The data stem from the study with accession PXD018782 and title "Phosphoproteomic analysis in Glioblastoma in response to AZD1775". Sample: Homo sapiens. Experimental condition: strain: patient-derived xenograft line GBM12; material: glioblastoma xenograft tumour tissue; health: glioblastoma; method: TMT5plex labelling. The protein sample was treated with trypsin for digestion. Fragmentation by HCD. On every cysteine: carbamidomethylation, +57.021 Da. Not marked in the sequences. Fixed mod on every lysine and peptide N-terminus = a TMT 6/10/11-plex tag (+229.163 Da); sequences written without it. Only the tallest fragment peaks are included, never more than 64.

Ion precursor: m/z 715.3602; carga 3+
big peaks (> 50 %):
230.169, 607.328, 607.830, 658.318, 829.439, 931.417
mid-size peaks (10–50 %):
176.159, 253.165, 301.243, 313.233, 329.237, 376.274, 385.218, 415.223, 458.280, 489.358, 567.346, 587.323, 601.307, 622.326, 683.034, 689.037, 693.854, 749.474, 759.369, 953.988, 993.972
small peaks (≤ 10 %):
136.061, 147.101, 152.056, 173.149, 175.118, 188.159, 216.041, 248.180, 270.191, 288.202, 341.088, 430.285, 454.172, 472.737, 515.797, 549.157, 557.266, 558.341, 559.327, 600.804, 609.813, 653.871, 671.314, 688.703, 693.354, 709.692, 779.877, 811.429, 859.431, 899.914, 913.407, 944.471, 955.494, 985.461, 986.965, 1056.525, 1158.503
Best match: VEEGDGDIRDPY[+79.9663]LK (confidence 99%)
Elemental formula: C85[13C]8H149N20[15N]2O33P
Theoretical neutral mass: 2143.0604 Da
Precursor mass error: -0.8 ppm
Protein: Adenylate cyclase type 2 (ADCY2, Q08462)
Organism: Homo sapiens
Neutral mass: 2143.059 Da
Ions assigned: 376.274 y1+; 489.358 y2+; 829.439 y4+; 415.223 y4++; 944.471 y5+; 472.737 y5++; 607.328 y7++; 693.354 y9++; 329.237 b1+; 458.280 b2+; 587.323 b3+; 759.369 b5+; 931.417 b7+; 600.804 b9++; 658.318 b10++; 811.429 y4-H2O+; 899.914 y13-NH3++; 913.407 b7-H2O+; 301.243 a1+; 430.285 a2+; 559.327 a3+; 270.191 int. IR; 341.088 int. PY[+79.9663]; 385.218 int. DIR; 454.172 int. PY[+79.9663]L; 216.041 immonium Y(ph); 230.169 intact tag; 601.307 b9++ iso1; 607.830 y7++ iso1; 693.854 y9++ iso1